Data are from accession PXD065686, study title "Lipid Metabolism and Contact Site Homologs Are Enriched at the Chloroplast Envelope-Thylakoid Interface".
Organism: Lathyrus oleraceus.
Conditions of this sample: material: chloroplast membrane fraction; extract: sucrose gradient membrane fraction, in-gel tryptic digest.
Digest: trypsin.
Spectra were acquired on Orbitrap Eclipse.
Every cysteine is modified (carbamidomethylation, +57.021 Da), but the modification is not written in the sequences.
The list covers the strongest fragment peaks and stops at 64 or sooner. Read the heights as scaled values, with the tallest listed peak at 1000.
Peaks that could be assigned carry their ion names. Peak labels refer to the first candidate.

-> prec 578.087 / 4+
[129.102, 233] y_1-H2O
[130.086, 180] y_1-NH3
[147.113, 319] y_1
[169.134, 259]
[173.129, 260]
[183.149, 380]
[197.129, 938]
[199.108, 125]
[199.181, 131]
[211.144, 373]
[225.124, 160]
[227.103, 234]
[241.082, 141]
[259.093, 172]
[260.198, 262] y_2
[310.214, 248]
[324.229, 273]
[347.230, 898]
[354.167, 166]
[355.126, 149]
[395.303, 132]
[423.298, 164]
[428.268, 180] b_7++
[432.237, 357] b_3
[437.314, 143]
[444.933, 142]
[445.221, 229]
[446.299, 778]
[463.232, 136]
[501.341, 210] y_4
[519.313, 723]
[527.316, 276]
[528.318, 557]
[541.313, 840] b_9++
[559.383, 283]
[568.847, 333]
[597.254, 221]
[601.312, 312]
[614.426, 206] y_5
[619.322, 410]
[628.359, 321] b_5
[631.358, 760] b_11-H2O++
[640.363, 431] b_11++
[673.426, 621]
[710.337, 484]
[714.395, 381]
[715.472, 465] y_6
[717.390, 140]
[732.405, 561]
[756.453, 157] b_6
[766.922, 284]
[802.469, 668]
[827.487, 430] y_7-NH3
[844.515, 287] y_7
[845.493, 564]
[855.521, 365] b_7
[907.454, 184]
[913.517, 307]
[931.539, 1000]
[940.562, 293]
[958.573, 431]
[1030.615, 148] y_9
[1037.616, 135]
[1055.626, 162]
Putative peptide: RFQPVKVPEPTVSETIQILK (0.99)
Monoisotopic mass: 2308.3155 Da; Intensity explained: 28%; Bonds covered: 12 of 19; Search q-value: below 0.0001; Order not fixed by the main ion series: R1-Q3, P4-V5, P8-E9, P10-T11, V12-S13, Q17-I18